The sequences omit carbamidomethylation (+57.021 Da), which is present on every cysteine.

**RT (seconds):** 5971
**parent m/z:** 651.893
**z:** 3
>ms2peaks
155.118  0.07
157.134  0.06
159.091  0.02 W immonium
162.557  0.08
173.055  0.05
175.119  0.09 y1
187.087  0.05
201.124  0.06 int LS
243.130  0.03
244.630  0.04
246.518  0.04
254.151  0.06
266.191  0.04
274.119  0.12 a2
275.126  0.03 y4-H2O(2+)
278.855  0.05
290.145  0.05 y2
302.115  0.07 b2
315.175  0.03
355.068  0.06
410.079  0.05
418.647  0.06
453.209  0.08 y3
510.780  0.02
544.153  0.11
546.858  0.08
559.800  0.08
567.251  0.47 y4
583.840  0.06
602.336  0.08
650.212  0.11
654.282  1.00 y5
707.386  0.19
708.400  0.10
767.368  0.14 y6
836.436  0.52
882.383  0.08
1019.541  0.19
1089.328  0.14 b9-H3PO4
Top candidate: DWEDDS(+79.97)DEDLSNYDR
Assignment confidence: almost certain
Mods: phosphorylation on S6; Elemental formula: C76H105N20O39P; Explained intensity: 49%; Bond coverage: 7 of 14; From protein: Prostaglandin E synthase 3 (LOC113070279, A0A6P6MSD0); Position in protein: 112-126; Neutral mass: 1952.657 Da

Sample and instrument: Sample: Carassius carassius. Sample conditions: material: brain; extract: phosphopeptides (TiO2 enrichment). Cleaved with trypsin. The instrument was Q Exactive.